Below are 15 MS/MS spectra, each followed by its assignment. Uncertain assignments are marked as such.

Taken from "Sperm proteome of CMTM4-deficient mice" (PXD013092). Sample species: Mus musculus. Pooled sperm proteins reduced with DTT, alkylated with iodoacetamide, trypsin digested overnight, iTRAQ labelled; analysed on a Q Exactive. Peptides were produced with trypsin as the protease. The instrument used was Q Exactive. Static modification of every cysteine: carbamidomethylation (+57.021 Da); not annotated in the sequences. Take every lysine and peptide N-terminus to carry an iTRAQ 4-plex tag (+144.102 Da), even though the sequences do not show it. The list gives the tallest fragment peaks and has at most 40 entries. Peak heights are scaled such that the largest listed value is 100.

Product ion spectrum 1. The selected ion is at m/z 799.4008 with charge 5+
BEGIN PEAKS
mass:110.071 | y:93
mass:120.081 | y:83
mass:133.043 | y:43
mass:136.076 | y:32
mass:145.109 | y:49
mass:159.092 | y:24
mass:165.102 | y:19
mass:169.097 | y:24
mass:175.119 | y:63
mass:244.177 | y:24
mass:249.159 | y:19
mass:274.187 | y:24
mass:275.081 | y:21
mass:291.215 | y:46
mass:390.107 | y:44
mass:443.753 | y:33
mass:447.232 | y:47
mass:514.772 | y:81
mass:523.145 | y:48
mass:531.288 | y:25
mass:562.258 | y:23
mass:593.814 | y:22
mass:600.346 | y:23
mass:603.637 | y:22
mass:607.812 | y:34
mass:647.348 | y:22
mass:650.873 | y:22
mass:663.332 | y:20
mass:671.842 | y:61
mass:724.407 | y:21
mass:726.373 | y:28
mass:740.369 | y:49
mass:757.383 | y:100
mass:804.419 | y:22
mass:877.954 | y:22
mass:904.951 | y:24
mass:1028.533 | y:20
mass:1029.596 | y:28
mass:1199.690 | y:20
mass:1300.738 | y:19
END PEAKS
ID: KEGSSHNWQHITDQIGMFCFTGLKPEQVER isolated at M+1
Reliability: possible
Other possibilities: KEGSSHNWQHITDQ[+0.9840]IGMFCFTGLKPEQVER [unlikely]
Source protein: Aspartate aminotransferase, mitochondrial (Got2, P05202)
What each peak is under the best match: y1 (175.12), y4 (531.29), y6 (757.38), y9 (1199.69), y9^2+ (600.35), y10 (1300.74), y10^2+ (650.87), y11^2+ (724.41), y12^2+ (804.42), y13^2+ (877.95), b7 (1028.53), b7^2+ (514.77), b8^2+ (607.81), b9^2+ (671.84), b10^2+ (740.37), b13^2+ (904.95), b13^3+ (603.64), b9-17^2+ (663.33), H immonium (110.07), F immonium (120.08), C(cam) immonium (133.04), W immonium (159.09), intact tag (145.11)

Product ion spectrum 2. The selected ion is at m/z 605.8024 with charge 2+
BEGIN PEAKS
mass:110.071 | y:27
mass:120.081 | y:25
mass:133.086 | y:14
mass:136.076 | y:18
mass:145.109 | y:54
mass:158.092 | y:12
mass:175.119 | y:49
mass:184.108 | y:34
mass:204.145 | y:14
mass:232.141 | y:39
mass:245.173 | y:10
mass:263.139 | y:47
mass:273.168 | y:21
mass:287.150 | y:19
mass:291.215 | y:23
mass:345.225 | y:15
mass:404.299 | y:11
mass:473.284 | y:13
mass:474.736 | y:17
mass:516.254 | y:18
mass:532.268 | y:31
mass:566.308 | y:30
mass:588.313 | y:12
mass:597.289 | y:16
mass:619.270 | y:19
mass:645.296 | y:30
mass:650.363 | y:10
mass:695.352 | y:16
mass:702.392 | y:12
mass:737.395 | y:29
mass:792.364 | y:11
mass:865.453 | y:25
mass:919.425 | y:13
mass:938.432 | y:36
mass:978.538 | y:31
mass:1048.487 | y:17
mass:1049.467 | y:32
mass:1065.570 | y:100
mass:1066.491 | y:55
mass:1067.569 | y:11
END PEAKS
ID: QNEEFRPF
Reliability: confident
Intensity explained: 33%; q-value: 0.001; Source protein: Protein RER1 (Rer1, Q9CQU3); Termini: one end was not made by the enzyme
What each peak is: y2 (263.14), y4 (566.31), y5 (695.35), y7 (938.43), b1 (273.17), b3 (516.25), b4 (645.30), b5 (792.36), b6^2+ (474.74), a1 (245.17), prec-17^2+ (597.29), F immonium (120.08), intact tag (145.11)

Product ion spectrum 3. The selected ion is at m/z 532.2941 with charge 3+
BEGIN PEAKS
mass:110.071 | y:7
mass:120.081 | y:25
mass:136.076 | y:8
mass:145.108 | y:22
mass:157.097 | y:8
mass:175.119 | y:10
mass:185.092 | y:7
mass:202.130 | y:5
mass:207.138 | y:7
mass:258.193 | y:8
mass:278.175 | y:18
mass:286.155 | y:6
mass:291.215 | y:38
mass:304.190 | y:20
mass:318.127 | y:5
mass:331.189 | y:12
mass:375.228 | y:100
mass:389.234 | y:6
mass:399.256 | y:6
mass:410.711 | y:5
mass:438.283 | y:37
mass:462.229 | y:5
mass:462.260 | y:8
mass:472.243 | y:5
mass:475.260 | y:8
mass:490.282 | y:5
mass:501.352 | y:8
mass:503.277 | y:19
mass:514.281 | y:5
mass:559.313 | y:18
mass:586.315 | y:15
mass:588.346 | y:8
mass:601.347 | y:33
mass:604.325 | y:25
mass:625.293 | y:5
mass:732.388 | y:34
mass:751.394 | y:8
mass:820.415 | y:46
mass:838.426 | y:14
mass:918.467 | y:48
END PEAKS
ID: TMLESAGGLIQTAR isolated at M+3
Reliability: likely
What each peak is: y1 (175.12), y4 (475.26), y5 (588.35), b3 (490.28), intact tag (145.11)

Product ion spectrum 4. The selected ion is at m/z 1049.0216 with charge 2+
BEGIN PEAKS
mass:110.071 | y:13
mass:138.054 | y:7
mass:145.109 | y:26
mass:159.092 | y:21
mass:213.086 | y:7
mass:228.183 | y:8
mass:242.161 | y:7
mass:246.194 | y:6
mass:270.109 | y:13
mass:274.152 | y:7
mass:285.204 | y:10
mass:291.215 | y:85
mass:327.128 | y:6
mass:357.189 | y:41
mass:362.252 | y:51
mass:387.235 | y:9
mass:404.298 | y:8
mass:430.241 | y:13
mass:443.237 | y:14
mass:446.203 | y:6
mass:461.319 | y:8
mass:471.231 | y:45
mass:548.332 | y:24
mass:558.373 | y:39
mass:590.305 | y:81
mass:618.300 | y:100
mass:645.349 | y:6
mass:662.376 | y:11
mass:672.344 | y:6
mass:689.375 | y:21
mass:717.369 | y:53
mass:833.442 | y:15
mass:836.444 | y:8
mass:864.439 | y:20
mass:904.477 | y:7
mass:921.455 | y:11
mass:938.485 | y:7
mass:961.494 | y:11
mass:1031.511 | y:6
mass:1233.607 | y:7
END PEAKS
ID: PDNFVFGQSGAGNNWAK
Reliability: confident
Intensity explained: 79%; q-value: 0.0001
What each peak is: y1 (291.22), y2 (362.25), y3 (548.33), y4 (662.38), y6 (833.44), y7 (904.48), y8 (961.49), y11 (1233.61), b1 (242.16), b2 (357.19), b3 (471.23), b4 (618.30), b5 (717.37), b6 (864.44), b7 (921.46), y4-17 (645.35), b8-18 (1031.51), a3 (443.24), a4 (590.31), a5 (689.38), a6 (836.44), W immonium (159.09), intact tag (145.11)

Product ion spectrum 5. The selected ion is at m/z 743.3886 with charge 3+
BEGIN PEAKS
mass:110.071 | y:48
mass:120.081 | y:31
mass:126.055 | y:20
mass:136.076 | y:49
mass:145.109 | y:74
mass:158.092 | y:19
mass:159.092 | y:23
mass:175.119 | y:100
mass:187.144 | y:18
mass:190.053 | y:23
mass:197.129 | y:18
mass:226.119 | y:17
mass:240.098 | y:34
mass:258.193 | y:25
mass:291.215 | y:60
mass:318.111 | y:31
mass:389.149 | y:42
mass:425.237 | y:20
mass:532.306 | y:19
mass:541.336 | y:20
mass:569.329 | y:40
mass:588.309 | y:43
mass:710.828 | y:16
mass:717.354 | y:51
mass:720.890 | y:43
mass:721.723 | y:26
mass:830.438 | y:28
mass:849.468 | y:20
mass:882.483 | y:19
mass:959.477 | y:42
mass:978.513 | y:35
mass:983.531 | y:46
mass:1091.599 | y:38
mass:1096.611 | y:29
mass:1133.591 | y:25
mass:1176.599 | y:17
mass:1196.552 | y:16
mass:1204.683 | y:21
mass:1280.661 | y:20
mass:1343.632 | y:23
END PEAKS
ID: TLNDELEIIEGM[+15.9949]KFDR isolated at M+1
Reliability: probable
Intensity explained: 41%; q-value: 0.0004; Source protein: 60 kDa heat shock protein, mitochondrial (Hspd1, P63038)
What each peak is: y1 (175.12), b4 (588.31), b5 (717.35), b6 (830.44), b7 (959.48), y1-17 (158.09), y6-64 (849.47), y7-64 (978.51), y8-64 (1091.60), y9-64 (1204.68), prec-64^3+ (721.72), F immonium (120.08), intact tag (145.11)

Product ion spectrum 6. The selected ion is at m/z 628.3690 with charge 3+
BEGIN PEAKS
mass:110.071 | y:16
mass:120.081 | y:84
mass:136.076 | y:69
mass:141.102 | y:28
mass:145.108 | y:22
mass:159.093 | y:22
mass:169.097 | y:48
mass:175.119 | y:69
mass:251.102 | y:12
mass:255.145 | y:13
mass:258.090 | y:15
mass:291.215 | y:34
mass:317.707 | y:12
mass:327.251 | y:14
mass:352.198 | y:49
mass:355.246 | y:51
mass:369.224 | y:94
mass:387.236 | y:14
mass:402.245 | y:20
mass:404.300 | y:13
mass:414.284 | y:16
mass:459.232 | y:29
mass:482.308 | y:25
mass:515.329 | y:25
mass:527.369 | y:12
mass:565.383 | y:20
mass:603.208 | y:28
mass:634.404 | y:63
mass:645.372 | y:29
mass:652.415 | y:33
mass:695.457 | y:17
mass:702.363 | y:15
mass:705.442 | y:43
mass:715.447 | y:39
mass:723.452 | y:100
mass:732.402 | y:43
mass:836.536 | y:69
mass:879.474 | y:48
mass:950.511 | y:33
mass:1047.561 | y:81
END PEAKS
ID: PLPISALPAFSYIPPR
Reliability: confident
Intensity explained: 79%; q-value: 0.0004; Source protein: Cilia- and flagella-associated protein 90 (Cfap90, Q9DAR0)
What each peak is: y1 (175.12), y3 (369.22), y4 (482.31), y5 (645.37), y6 (732.40), y7 (879.47), y8 (950.51), y9 (1047.56), b2 (355.25), b4 (565.38), b5 (652.42), b6 (723.45), b7 (836.54), y2-17 (255.15), y3-17 (352.20), b5-18 (634.40), b6-18 (705.44), a2 (327.25), a6 (695.46), internal PA-28 (141.10), internal PA (169.10), internal SY (251.10), F immonium (120.08), Y immonium (136.08), intact tag (145.11)

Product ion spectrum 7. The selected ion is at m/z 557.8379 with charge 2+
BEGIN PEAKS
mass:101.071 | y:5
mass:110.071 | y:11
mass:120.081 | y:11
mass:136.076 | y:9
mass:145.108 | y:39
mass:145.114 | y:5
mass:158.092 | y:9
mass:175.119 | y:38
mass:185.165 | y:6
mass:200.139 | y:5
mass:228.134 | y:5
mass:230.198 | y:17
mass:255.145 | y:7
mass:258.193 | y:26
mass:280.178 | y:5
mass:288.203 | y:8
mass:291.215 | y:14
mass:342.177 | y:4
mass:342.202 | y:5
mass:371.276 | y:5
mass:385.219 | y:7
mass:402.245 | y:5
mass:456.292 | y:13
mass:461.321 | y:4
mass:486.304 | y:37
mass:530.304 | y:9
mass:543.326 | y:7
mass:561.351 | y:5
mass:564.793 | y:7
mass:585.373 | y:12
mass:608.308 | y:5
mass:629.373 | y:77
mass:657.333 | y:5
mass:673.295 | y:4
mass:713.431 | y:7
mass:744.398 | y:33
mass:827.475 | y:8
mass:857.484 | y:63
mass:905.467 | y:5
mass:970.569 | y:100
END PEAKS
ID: LLDVQNIR
Reliability: confident
Intensity explained: 65%; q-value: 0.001; Source protein: Prominin-1 (Prom1, O54990); Termini: one end was not made by the enzyme
What each peak is: y1 (175.12), y2 (288.20), y3 (402.25), y4 (530.30), y5 (629.37), y6 (744.40), y7 (857.48), b1 (258.19), b2 (371.28), b3 (486.30), b4 (585.37), b5 (713.43), b6 (827.48), y1-17 (158.09), y3-17 (385.22), a1 (230.20), internal VQ-28 (200.14), internal VQ (228.13), internal VQN (342.18), Q immonium (101.07), intact tag (145.11)

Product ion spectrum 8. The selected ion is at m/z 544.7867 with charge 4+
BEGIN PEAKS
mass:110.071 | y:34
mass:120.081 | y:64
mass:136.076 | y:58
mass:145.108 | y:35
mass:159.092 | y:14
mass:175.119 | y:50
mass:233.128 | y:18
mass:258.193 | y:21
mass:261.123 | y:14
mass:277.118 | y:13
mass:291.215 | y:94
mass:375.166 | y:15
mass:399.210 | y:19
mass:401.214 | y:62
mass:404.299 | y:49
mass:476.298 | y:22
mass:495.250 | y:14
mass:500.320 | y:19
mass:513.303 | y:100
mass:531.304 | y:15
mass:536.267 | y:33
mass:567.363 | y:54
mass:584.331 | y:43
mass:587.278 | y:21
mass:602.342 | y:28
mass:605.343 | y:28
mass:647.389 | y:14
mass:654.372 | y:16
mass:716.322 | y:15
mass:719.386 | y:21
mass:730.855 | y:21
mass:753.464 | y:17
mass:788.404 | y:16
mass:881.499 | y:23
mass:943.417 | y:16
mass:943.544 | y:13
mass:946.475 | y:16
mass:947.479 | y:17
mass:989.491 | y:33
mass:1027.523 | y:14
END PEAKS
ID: LWSAIPPYNPQLDHHSR isolated at M+1
Reliability: confident
Intensity explained: 39%; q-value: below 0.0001; Source protein: Sperm microtubule associated protein 1 (Spmap1, Q9DAQ5)
What each peak is: y1 (175.12), y3 (399.21), y4 (536.27), y8 (989.49), y8^2+ (495.25), y12^2+ (730.86), b1 (258.19), b3 (531.30), b4 (602.34), b4-18 (584.33), internal PY-28 (233.13), internal PY (261.12), internal PYN (375.17), H immonium (110.07), Y immonium (136.08), W immonium (159.09), intact tag (145.11)

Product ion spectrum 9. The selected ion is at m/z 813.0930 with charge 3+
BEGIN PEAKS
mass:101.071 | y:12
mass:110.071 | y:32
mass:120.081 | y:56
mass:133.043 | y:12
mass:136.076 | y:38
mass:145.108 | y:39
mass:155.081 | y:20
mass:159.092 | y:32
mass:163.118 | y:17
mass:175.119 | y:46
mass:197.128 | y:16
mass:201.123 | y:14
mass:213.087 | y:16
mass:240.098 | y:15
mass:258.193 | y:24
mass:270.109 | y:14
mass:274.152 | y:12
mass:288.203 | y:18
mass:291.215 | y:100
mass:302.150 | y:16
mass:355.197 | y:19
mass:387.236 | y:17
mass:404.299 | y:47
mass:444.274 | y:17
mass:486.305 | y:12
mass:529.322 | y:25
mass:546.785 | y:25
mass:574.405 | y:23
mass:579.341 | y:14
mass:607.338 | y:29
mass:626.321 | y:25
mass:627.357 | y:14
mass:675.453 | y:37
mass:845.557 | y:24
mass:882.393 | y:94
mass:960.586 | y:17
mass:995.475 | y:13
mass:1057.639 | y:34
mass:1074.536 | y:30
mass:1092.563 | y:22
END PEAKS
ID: LWYCDLQQEPN[+0.9840]GITGILK
Reliability: probable
Intensity explained: 61%; Source protein: Prolyl endopeptidase (Prep, Q9QUR6)
What each peak is: y1 (291.22), y2 (404.30), y4 (574.41), y5 (675.45), y7 (845.56), y8 (960.59), y9 (1057.64), y9^2+ (529.32), b1 (258.19), b2 (444.27), b3 (607.34), b5 (882.39), b6 (995.48), a3 (579.34), internal PN[+0.9840] (213.09), internal PN[+0.9840]G (270.11), Q immonium (101.07), C(cam) immonium (133.04), Y immonium (136.08), W immonium (159.09), intact tag (145.11)

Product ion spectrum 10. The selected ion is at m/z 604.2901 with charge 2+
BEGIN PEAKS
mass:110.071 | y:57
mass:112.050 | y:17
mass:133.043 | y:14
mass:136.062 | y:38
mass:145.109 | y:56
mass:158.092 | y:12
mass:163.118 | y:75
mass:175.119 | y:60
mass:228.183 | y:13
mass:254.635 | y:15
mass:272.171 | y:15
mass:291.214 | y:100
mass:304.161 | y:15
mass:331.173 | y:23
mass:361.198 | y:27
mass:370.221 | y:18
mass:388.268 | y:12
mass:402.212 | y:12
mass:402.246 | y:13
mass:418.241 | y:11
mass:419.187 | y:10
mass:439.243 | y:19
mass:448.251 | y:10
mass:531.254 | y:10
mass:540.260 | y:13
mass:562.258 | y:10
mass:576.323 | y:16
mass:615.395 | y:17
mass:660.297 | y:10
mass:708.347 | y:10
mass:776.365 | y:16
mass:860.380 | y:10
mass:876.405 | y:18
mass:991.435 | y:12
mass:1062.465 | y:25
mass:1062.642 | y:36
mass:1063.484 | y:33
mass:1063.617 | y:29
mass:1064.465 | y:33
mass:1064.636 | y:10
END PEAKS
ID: ADAEEEAATR isolated at M+1
Reliability: confident
Intensity explained: 25%; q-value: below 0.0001; Source protein: Cytoplasmic dynein 1 intermediate chain 2 (Dync1i2, O88487)
What each peak is: y1 (175.12), y4 (418.24), y8 (876.41), y9 (991.44), b2 (331.17), b3 (402.21), b4 (531.25), b5 (660.30), b7 (860.38), y1-17 (158.09), intact tag (145.11)

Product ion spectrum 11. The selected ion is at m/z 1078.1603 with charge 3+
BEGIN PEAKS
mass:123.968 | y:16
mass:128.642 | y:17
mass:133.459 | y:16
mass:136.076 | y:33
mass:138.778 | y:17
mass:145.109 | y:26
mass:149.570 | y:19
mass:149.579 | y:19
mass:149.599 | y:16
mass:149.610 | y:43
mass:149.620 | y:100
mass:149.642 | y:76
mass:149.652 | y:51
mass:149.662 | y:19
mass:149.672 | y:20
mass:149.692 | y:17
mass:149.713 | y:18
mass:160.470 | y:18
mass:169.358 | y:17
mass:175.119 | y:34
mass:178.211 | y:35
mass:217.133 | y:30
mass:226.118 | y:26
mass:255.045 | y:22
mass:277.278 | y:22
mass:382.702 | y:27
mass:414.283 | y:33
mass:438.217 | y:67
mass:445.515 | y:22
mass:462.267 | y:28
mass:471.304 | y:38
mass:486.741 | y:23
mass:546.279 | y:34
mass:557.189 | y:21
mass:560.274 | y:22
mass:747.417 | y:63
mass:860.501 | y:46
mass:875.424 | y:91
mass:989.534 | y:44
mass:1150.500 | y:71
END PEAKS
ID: GHGFGFQPFYVSCIPQDPCNMADLSSR isolated at M+1
Reliability: possible
What each peak is: y1 (175.12), y4 (462.27), y10 (1150.50), b7 (875.42), b7^2+ (438.22), b8^2+ (486.74), b9^2+ (560.27), Y immonium (136.08), intact tag (145.11)

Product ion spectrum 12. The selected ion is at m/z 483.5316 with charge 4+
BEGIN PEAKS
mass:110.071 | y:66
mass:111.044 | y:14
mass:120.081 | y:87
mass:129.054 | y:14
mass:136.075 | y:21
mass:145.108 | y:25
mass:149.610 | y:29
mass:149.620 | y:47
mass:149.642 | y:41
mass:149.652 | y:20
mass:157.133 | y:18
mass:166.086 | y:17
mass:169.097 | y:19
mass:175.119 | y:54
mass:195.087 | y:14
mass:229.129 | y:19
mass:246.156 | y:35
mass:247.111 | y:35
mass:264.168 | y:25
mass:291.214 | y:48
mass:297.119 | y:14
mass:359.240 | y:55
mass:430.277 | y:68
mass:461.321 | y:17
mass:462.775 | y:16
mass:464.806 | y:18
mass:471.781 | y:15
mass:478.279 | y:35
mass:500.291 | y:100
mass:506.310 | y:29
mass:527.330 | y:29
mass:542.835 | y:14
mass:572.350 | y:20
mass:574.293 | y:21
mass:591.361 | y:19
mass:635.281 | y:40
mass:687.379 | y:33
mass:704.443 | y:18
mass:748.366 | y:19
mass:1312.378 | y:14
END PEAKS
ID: VYAILTHGIFSGPAIAR isolated at M+1
Reliability: confident
Intensity explained: 58%; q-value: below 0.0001; Source protein: ribose-phosphate diphosphokinase (Prps1l1, Q32M04)
What each peak is: y1 (175.12), y2 (246.16), y3 (359.24), y4 (430.28), y5 (527.33), y5^2+ (264.17), b3 (478.28), b4 (591.36), b5 (704.44), b7^2+ (471.78), b8^2+ (500.29), y2-17 (229.13), b7-18^2+ (462.78), internal PA (169.10), internal HG (195.09), H immonium (110.07), F immonium (120.08), Y immonium (136.08), intact tag (145.11)

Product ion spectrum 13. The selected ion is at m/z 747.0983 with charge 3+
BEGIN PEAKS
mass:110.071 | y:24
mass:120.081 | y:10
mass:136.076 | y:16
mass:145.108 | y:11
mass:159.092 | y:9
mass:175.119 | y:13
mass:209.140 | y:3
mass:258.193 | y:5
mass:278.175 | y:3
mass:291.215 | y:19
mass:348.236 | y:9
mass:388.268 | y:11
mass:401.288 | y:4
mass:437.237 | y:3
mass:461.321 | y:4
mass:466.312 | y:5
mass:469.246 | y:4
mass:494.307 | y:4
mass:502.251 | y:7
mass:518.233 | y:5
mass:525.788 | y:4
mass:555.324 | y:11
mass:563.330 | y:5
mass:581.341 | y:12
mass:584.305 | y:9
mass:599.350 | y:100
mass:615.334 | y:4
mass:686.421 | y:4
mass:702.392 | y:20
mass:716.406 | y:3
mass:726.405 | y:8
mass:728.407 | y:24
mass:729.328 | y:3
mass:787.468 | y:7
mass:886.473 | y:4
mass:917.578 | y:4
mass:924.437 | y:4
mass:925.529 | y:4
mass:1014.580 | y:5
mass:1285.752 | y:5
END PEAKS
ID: LFRPVAADGQLHTLGDLLR isolated at M+3
Reliability: probable
Intensity explained: 24%; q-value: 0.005; Source protein: Autophagy protein 5 (Atg5, Q99J83)
What each peak is: y1 (175.12), y3 (401.29), y6 (686.42), y7 (787.47), b1 (258.19), b8 (1014.58), y5-18 (555.32), b12-18^2+ (716.41), H immonium (110.07), F immonium (120.08), intact tag (145.11)

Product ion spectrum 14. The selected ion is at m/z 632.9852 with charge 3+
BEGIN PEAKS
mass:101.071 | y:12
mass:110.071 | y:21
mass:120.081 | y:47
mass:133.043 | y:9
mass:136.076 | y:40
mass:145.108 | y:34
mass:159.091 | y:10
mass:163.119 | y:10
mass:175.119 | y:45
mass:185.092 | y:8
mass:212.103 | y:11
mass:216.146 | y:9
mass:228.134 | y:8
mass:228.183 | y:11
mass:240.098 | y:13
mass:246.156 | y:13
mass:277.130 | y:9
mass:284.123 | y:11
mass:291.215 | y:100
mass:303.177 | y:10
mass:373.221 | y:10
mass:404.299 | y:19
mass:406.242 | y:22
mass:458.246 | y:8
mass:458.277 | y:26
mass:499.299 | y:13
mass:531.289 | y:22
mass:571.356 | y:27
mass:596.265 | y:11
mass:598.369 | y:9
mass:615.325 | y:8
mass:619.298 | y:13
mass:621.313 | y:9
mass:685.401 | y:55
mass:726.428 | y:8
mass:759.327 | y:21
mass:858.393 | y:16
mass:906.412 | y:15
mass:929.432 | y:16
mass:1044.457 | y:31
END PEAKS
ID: AIELNPAN[+0.9840]AVYFCNR
Reliability: probable
Intensity explained: 53%; Source protein: Small glutamine-rich tetratricopeptide repeat-containing protein alpha (Sgta, Q8BJU0)
What each peak is: y1 (175.12), y4 (596.27), y5 (759.33), y6 (858.39), y7 (929.43), y8 (1044.46), b1 (216.15), b3 (458.28), b4 (571.36), b5 (685.40), internal NP (212.10), internal LN (228.13), internal PAN[+0.9840] (284.12), F immonium (120.08), C(cam) immonium (133.04), Y immonium (136.08), intact tag (145.11)

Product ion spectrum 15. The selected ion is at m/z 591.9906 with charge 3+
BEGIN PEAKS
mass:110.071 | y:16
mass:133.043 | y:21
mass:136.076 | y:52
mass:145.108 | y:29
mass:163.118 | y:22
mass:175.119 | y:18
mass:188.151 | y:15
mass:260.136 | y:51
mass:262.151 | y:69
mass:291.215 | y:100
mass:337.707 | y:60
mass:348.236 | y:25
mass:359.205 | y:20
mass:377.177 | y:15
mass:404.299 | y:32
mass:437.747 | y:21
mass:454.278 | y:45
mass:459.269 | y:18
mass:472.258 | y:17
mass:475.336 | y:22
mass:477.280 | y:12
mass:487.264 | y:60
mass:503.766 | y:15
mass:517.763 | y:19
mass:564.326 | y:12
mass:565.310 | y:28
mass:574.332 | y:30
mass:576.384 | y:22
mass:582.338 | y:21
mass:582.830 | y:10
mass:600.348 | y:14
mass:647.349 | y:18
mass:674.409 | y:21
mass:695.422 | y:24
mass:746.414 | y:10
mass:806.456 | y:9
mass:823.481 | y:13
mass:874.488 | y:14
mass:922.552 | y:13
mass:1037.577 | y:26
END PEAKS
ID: AKADAECYTALK isolated at M+1
Reliability: confident
Intensity explained: 42%; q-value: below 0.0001; Source protein: Erlin-2 (Erlin2, Q8BFZ9)
What each peak is: y1 (291.22), y2 (404.30), y3 (475.34), y4 (576.38), b4 (674.41), b4^2+ (337.71), b6 (874.49), b6^2+ (437.75), b7^2+ (517.76), a1 (188.15), internal KAD (459.27), C(cam) immonium (133.04), Y immonium (136.08), intact tag (145.11)